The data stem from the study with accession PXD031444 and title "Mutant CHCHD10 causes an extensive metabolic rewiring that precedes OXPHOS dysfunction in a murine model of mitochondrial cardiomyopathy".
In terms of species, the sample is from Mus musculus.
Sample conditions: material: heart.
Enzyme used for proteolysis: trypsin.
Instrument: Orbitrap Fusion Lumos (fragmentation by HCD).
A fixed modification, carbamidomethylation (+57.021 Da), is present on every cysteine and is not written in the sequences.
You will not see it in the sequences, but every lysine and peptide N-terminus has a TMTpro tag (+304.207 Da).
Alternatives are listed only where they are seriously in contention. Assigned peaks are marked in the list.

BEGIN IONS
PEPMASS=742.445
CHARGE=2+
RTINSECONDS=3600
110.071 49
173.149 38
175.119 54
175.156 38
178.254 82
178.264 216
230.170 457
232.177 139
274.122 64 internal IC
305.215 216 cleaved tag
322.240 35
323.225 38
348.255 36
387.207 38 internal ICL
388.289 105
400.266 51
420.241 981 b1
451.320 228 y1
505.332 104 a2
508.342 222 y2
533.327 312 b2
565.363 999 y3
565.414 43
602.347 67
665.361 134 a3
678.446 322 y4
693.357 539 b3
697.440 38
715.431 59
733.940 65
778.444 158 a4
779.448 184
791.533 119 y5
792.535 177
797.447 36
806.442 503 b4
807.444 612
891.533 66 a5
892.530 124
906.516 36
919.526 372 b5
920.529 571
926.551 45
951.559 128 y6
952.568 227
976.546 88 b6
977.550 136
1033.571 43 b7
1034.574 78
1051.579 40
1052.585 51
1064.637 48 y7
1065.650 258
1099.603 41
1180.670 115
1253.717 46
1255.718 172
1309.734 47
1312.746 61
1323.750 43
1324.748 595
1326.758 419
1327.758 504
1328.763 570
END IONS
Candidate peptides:
1. DICLIGGK, probability 99%
Molecular formula: C53[13C]14H116N12[15N]4O18S
Monoisotopic mass: 1482.8725 Da
Share of listed intensity explained: 46%
Bond coverage: 7 of 7
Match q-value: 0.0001
Organism: Mus musculus
Measured neutral mass: 1482.875 Da
Order not fixed by the main ion series: none